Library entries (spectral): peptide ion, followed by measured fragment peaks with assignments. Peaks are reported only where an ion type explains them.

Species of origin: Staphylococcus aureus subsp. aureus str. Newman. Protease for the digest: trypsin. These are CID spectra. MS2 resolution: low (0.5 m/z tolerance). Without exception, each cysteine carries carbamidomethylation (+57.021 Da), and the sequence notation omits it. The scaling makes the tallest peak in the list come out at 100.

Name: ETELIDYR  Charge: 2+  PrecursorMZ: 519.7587
338.21	16	y2
342.18	10	b3-H2O
453.28	100	y3
454.48	25	y3 isotope
455.30	46	b4-H2O or y7++
511.08	47	precursor-H2O++
566.36	47	y4
567.47	11	y4 isotope
568.39	37	b5-H2O
569.36	8	b5-H2O isotope
679.47	14	y5
701.43	6	b6
808.55	8	y6
Estimated probability: 0.99

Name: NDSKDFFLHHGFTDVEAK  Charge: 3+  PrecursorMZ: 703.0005
218.08	11	y2
446.30	19	y4
502.41	37	y9++
570.91	14	y10++
621.44	28	b10++
626.93	100	y16+++
665.23	12	y17+++
774.65	32	y13++
809.44	11	y7
831.33	38	b14++
832.15	80	y14++
866.49	48	y8
867.51	18	y8 isotope
881.18	9	b15++
896.27	20	y15++
939.76	36	y16++
945.69	90	b16++
967.46	15	b8
981.23	27	b17++
1003.55	22	y9
1004.52	16	y9 isotope
1104.68	21	b9
1105.61	10	b9 isotope
Estimated probability: 0.99

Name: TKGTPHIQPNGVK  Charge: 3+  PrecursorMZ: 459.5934
230.13	7	b2
311.85	7	b6++
368.36	4	b7++
426.17	19	y12+++
432.34	8	b8++
446.94	4	y8++
495.50	27	y9++
514.35	15	y5
515.43	4	y5 isotope
574.49	100	y11++
616.04	10	b12++
622.40	8	b6
638.54	7	y12++
642.48	6	y6
755.55	6	y7
Estimated probability: 0.99